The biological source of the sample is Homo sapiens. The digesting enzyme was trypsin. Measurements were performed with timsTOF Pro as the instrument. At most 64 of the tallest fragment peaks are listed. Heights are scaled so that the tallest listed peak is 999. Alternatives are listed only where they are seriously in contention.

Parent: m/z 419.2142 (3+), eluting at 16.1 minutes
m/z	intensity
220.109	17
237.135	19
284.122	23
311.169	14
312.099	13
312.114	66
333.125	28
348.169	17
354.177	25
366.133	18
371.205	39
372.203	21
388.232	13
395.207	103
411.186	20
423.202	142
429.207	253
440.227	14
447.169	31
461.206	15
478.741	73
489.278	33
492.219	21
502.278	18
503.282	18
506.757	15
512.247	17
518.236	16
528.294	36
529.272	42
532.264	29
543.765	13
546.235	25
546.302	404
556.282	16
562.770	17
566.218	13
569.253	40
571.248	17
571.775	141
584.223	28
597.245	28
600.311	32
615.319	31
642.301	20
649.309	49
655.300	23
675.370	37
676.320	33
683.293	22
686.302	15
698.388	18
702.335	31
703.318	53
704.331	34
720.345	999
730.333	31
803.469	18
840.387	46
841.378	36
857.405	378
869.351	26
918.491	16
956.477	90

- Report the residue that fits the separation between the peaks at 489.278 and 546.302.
  gap=57.024; residue=glycine (G); residue mass=57.021

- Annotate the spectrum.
  y3 (388.232); y4 (489.278); y5 (546.302); y6 (720.345); y7 (857.405); y7^2 (429.207); y8 (956.477); y8^2 (478.741); y10^2 (571.775); y3-NH3 (371.205); y5-H2O (528.294); y5-NH3 (529.272); y6-H2O (702.335); y6-NH3 (703.318); y7-NH3 (840.387); y10-H2O^2 (562.770); int(VH) (237.135); int(HC[Propionamide]) (312.114); int(C[Propionamide]GT) (333.125); int(GEVH) (423.202); int(C[Propionamide]GTN) (447.169)

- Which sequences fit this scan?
  1. LGEVHC[Propionamide]GTNVR (99%)

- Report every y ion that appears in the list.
  y3, y4, y5, y6, y7, y8 and y10.

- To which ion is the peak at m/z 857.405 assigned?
  Peak m/z 857.405 -> y7: the last 7 residues (HCGTNVR), charge 1+.